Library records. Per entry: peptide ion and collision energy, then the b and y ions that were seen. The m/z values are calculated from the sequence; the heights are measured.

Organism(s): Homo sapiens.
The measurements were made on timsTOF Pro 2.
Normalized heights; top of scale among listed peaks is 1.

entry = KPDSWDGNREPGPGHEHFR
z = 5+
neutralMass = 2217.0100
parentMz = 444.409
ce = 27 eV
322.1874; 0.75 [y2]
428.2140; 0.54 [b4]
440.2146; 0.74 [y7++]
459.2463; 1.00 [y3]
517.2518; 0.94 [y9++]
581.7731; 0.46 [y10++]
588.2889; 0.63 [y4]
614.2933; 0.51 [b5]
670.3049; 0.75 [b12++]
725.3478; 0.45 [y5]
729.3203; 0.61 [b6]
782.3693; 0.52 [y6]
879.4220; 0.70 [y7]
880.3928; 0.66 [b16++]
936.4435; 0.12 [y8]
$$$$

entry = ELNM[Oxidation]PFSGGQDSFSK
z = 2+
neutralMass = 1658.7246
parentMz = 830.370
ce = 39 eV
234.1448; 0.49 [y2]
357.1768; 0.28 [b3]
468.2453; 0.30 [y4]
504.2122; 1.00 [b4]
583.2722; 0.19 [y5]
601.2650; 0.43 [b5]
711.3308; 0.34 [y6]
748.3334; 0.24 [b6]
768.3522; 0.90 [y7]
825.3737; 0.22 [y8]
835.3655; 0.20 [b7]
892.3869; 0.32 [b8]
912.4058; 0.22 [y9]
1059.4741; 0.11 [y10]
1156.5270; 0.24 [y11]
1303.5624; 0.17 [y12]
1426.5944; 0.21 [b13]
$$$$

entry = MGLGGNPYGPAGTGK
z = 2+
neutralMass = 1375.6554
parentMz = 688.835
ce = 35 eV
305.1819; 1.00 [y3]
530.2391; 0.50 [b6]
530.2933; 0.39 [y6]
587.3148; 0.85 [y7]
750.3781; 0.78 [y8]
790.3552; 0.86 [b8]
847.4308; 0.57 [y9]
961.4738; 0.58 [y10]
1018.4952; 0.53 [y11]
1075.5167; 0.07 [y12]
$$$$

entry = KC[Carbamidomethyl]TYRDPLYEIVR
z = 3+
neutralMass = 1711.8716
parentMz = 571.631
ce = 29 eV
412.6896; 1.00 [b6++]
516.3140; 0.58 [y4]
517.7581; 0.18 [b8++]
792.4614; 0.67 [y6]
792.8956; 0.71 [y12++]
889.5142; 0.83 [y7]
921.4247; 0.82 [b7]
$$$$

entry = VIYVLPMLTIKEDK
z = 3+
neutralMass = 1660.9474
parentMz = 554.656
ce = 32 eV
376.2231; 1.00 [b3]
423.7502; 0.96 [y7++]
537.7968; 0.93 [y9++]
733.4091; 0.94 [y6]
977.5336; 0.44 [y8]
1074.5863; 0.65 [y9]
1187.6704; 0.42 [y10]
$$$$

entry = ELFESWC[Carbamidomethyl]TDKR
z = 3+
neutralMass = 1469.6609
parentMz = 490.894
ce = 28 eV
243.1339; 0.38 [b2]
303.2139; 0.44 [y2]
433.2029; 0.70 [y6++]
519.2885; 0.20 [y4]
541.2402; 0.56 [y8++]
614.7744; 1.00 [y9++]
679.3192; 0.60 [y5]
952.4305; 0.36 [y7]
1081.4731; 0.22 [y8]
$$$$

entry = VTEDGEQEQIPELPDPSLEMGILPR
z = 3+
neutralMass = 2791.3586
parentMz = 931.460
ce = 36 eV
272.1717; 1.00 [y2]
555.3613; 0.69 [y5]
662.8501; 0.82 [y12++]
686.4018; 0.86 [y6]
1016.4167; 0.54 [b9]
1129.5007; 0.65 [b10]
1468.6802; 0.33 [b13]
$$$$

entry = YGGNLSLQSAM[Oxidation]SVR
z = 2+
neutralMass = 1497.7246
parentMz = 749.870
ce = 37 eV
361.2194; 0.41 [y3]
392.1565; 0.17 [b4]
505.2405; 0.56 [b5]
579.2919; 1.00 [y5]
592.2725; 0.23 [b6]
666.3239; 0.40 [y6]
705.3566; 0.56 [b7]
794.3825; 0.52 [y7]
907.4666; 0.33 [y8]
920.4472; 0.62 [b9]
994.4986; 0.32 [y9]
1107.5826; 0.40 [y10]
1138.5198; 0.28 [b11]
$$$$

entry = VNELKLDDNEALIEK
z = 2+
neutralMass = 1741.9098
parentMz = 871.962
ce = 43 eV
389.2395; 0.72 [y3]
456.2453; 1.00 [b4]
502.3235; 0.66 [y4]
573.3607; 0.80 [y5]
812.4512; 0.34 [b7]
816.4462; 0.24 [y7]
1241.6008; 0.27 [b11]
$$$$

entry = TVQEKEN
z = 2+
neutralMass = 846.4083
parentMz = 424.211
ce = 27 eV
329.1819; 0.76 [b3]
390.1983; 0.37 [y3]
519.2409; 0.38 [y4]
586.3195; 0.26 [b5]
647.2995; 1.00 [y5]
715.3621; 0.43 [b6]
746.3679; 0.46 [y6]
$$$$

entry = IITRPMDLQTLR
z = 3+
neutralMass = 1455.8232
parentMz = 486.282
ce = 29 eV
288.2030; 0.24 [y2]
389.2507; 0.99 [y3]
487.2604; 0.57 [y8++]
517.3093; 0.48 [y4]
565.3110; 0.46 [y9++]
615.8348; 0.69 [y10++]
630.3933; 0.41 [y5]
672.3768; 1.00 [y11++]
745.4203; 0.39 [y6]
827.4444; 0.33 [b7]
940.5284; 0.17 [b8]
973.5135; 0.17 [y8]
$$$$

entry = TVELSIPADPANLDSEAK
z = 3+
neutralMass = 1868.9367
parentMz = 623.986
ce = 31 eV
330.1660; 0.53 [b3]
434.2245; 0.42 [y4]
443.2500; 0.52 [b4]
472.7378; 0.60 [y9++]
530.2513; 0.24 [y10++]
530.2820; 0.42 [b5]
549.2515; 0.58 [y5]
614.2962; 1.00 [y12++]
643.3661; 0.37 [b6]
662.3356; 0.40 [y6]
714.3542; 0.65 [y14++]
776.3785; 0.41 [y7]
811.4560; 0.22 [b8]
847.4156; 0.69 [y8]
926.4829; 0.19 [b9]
944.4683; 0.37 [y9]
1059.4952; 0.36 [y10]
1130.5323; 0.41 [y11]
1227.5852; 0.23 [y12]
$$$$

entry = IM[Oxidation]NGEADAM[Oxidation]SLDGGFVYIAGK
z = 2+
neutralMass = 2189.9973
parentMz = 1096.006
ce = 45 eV
275.1714; 0.68 [y3]
375.1697; 0.26 [b3]
551.3188; 0.68 [y5]
561.2337; 0.54 [b5]
632.2708; 0.61 [b6]
650.3872; 0.40 [y6]
747.2978; 1.00 [b7]
818.3349; 0.47 [b8]
854.4771; 0.43 [y8]
911.4985; 0.37 [y9]
965.3703; 0.19 [b9]
1139.6095; 0.52 [y11]
1165.4863; 0.58 [b11]
1226.6416; 0.24 [y12]
$$$$